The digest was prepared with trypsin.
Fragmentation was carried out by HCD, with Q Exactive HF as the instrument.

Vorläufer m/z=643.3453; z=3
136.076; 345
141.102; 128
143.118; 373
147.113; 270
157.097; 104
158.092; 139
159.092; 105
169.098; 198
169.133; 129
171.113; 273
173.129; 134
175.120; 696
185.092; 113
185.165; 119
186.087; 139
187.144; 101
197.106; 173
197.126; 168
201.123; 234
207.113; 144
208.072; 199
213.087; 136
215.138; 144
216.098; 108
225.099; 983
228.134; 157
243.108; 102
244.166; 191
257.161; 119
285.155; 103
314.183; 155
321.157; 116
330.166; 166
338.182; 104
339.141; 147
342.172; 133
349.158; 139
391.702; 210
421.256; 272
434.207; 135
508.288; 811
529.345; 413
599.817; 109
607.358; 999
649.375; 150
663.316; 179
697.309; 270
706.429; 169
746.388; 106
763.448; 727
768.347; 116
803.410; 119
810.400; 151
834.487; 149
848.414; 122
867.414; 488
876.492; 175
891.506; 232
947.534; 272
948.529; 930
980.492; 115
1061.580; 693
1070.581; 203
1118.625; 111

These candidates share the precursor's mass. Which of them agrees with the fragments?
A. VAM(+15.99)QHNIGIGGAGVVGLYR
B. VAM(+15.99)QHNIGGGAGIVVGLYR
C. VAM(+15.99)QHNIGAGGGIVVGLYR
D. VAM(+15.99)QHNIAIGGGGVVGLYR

Selected: A, VAM(+15.99)QHNIGIGGAGVVGLYR.

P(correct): 0.99
Assignments: Imm-Y = 136.076 | a2 = 143.118 | internal GV = 157.097 | y1-NH3 = 158.092 | b2 = 171.113 | y1 = 175.120 | internal GGA = 186.087 | internal NI = 228.134 | internal GGAG = 243.108 | internal NIG = 285.155 | y2-NH3 = 321.157 | y2 = 338.182 | b6++ = 349.158 | b8++ = 434.207 | y4 = 508.288 | y5 = 607.358 | b6 = 697.309 | y6 = 706.429 | y7 = 763.448 | b7 = 810.400 | y8 = 834.487 | b8 = 867.414 | y9 = 891.506 | y10 = 948.529 | b9 = 980.492 | y12 = 1118.625